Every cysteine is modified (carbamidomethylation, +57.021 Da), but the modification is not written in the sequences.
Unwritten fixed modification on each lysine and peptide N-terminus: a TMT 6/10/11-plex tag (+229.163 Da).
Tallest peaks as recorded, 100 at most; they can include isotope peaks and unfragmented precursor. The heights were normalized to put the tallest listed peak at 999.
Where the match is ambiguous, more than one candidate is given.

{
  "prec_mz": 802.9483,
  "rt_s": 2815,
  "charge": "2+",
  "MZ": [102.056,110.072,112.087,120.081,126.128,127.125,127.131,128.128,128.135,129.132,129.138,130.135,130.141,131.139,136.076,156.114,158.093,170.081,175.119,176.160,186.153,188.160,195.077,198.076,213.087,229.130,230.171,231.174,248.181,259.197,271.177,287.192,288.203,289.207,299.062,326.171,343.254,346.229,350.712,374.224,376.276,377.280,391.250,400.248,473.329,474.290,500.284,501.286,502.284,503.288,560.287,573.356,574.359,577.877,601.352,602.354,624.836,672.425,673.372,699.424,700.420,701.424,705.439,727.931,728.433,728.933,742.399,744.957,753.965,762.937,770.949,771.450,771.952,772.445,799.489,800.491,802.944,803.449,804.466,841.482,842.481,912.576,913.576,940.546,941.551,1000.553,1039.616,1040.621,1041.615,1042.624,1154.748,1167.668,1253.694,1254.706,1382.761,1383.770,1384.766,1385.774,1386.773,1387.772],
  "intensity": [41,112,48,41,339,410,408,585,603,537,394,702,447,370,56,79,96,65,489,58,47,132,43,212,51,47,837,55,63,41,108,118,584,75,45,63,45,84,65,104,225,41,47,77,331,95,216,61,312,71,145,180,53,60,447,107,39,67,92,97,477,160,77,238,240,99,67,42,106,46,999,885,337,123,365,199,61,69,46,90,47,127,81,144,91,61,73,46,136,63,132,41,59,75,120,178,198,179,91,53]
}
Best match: GSQVVVIEM(ox)ELR
Reliability: secure
Mods: oxidation on M9
Molecular formula: C66[13C]4H122N17[15N]O22S
Calculated mass: 1603.8806 Da
Precursor mass error: +0.9 ppm
Explained intensity: 75%
Backbone bonds with an ion: 10 of 11
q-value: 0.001
Protein: Myelin protein P0 (Mpz, A0A5F8MPM4)
Residues: 267-278
Order taken from the database: M9-E10
Explained peaks:
y_1 175.119
y_2 288.203
b_1 287.192
b_2 374.224
b_3 502.284
b_4 601.352
b_5 700.420
b_6 799.489
b_7 912.576
b_8 1041.615
y_1-NH3 158.093
y_2-NH3 271.177
y_4-CH4SO 500.284
y_7-CH4SO 841.482
y_8-CH4SO 940.546
y_9-CH4SO 1039.616
y_10-CH4SO 1167.668
y_11-CH4SO 1254.706
b_10-CH4SO 1253.694
a_1 259.197
a_2 346.229
a_3 474.290
a_4 573.356
a_5 672.425
parent-CH4SO++ 770.949
parent++ 802.944
immonium E 102.056
immonium R-NH3 112.087
whole tag 230.171
tag reporter 126.128
tag reporter 127.125
tag reporter 127.131
tag reporter 128.128
tag reporter 128.135
tag reporter 129.132
tag reporter 129.138
tag reporter 130.135
tag reporter 130.141
tag reporter 131.139
whole tag isotope 231.174
y_2 isotope 289.207
y_4-CH4SO isotope 501.286
b_3 isotope 503.288
a_4 isotope 574.359
b_4 isotope 602.354
b_5 isotope 701.424
parent-CH4SO++ isotope 771.450
parent-CH4SO++ 2nd isotope 771.952
b_6 isotope 800.491
parent++ isotope 803.449
y_7-CH4SO isotope 842.481
b_7 isotope 913.576
y_8-CH4SO isotope 941.551
y_9-CH4SO isotope 1040.621
b_8 isotope 1042.624

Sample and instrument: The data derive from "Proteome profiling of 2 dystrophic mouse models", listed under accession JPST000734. Species of origin: Mus musculus. Conditions of this sample: strain: C57BL/6 background; material: tibialis anterior muscle; health: mixed: healthy and Duchenne muscular dystrophy models; time: 16 weeks of age; multiplexed genotypes: wild type, mdx, mdx52 (3 mice each); fraction: IEF fraction 54. The protease here was trypsin. The spectra come from Q Exactive, and fragmentation was by HCD.